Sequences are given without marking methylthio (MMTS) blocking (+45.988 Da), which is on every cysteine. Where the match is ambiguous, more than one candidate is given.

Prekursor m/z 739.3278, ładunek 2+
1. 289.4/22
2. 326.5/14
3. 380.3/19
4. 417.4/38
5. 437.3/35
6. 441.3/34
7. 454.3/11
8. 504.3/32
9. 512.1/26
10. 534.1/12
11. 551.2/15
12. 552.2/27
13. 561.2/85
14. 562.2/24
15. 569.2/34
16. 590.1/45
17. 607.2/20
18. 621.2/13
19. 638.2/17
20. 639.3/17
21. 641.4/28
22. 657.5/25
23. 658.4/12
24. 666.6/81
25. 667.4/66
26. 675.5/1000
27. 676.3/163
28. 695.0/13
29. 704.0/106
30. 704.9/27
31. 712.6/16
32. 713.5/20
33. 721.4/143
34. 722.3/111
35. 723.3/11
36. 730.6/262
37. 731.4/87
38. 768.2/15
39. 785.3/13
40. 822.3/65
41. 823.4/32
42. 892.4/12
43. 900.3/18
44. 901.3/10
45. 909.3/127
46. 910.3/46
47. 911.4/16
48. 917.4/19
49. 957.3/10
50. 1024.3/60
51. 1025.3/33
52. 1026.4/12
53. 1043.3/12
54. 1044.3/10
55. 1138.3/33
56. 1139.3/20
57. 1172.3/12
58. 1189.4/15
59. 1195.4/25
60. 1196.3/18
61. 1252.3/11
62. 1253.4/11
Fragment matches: 417.4 -> y5, 504.3 -> y6, 561.2 -> y7, 822.3 -> y9, 909.3 -> y10, 1024.3 -> y11, 1138.3 -> y12, 1195.4 -> y13, 704.0 -> y16(2+), 569.2 -> b7, 552.2 -> b7-NH3, 675.5 -> y8 or y15(2+), 730.6 -> p-H2O(2+), 562.2 -> y7 iso1, 823.4 -> y9 iso1, 910.3 -> y10 iso1, 1025.3 -> y11 iso1, 1139.3 -> y12 iso1, 1196.3 -> y13 iso1
Possible identities:
* AGPGGNDSFNGSGAGGR - confident, 99%
Formula: C58H88N22O24; Error: +4.6 ppm; Matched intensity: 61%; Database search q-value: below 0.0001; From protein: RNA-binding protein cabeza (BEMITA_LOCUS695, A0A9P0C061); Position in protein: 129-145; Observed mass: 1476.641 Da

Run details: The sample material stems from Bemisia tabaci. Sample details: material: whole adult insects; medium: cotton seedlings. The peptides result from digestion with trypsin. Measured on LTQ Orbitrap Velos. Fragment m/z values are accurate only to about 0.5.